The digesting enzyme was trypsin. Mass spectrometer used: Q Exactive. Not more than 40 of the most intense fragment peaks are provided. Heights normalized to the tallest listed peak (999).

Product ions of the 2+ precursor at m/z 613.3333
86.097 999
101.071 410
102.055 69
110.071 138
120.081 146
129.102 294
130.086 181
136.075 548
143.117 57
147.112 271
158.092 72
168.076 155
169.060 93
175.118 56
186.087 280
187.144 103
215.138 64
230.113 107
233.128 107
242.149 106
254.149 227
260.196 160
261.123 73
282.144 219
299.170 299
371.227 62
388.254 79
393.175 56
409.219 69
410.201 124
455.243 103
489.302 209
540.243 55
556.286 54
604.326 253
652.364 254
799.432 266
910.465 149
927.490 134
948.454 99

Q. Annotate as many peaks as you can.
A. y1 +K (147.112), y2 +I (260.196), y3 +Q (388.254), y4 +T (489.302), y5 +Y (652.364), y6 +F (799.432), y7 +Q (927.490), b2 +QG (186.087), b3 +I (299.170), y1-H2O (129.102), y1-NH3 (130.086), y3-NH3 (371.227), y7-NH3 (910.465), y7-H2O++ (455.243), b2-H2O (168.076), b2-NH3 (169.060), b3-NH3 (282.144), b4-H2O (409.219), b4-NH3 (410.201), b5-H2O (556.286), b8-H2O (948.454), a1 (101.071), a2 (158.092), parent-H2O++ (604.326), internal TQ (230.113), internal IQ (242.149), internal YTQ (393.175), internal QFYT (540.243), imm. L/I (86.097), imm. F (120.081), imm. Y (136.075)

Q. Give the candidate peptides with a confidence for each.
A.
1) QGIQFYTQIK	confident

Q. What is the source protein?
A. Methylmalonate-semialdehyde/malonate-semialdehyde dehydrogenase [acylating], mitochondrial (ALDH6A1, A0A671YPH3), residues 491 to 500.

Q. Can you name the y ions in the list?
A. y1, y2, y3, y4, y5, y6 and y7.

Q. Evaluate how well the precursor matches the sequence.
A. Calc. m/z 613.3324, error +1.4 ppm.

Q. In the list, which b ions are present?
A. b2 and b3.